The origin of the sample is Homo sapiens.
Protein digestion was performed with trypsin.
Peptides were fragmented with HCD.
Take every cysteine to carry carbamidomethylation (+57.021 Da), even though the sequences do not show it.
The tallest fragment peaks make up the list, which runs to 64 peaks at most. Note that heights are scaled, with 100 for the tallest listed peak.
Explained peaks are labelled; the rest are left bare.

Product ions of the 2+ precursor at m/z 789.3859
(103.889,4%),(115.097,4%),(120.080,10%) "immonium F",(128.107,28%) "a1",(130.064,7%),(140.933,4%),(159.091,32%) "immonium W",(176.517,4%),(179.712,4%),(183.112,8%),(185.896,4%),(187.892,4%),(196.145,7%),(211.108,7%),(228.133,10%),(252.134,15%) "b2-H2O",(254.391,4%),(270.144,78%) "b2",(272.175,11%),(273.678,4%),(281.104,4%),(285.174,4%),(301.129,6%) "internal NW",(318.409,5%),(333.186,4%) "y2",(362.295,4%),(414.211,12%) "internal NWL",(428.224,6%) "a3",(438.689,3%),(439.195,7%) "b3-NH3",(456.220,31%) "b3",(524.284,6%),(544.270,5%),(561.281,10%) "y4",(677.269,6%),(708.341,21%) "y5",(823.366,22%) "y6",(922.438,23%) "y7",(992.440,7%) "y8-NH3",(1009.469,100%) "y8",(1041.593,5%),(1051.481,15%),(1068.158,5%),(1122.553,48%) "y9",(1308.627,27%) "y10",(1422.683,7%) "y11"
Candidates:
1. (ac)-LNWLSVDFNNWK (fairly high, 90%)
Precursor error: -6.4 ppm
Intensity explained: 77%
From protein: Prostaglandin E synthase 3 (PTGES3, Q15185)
Protein positions: 96-107
Observed mass: 1576.757 Da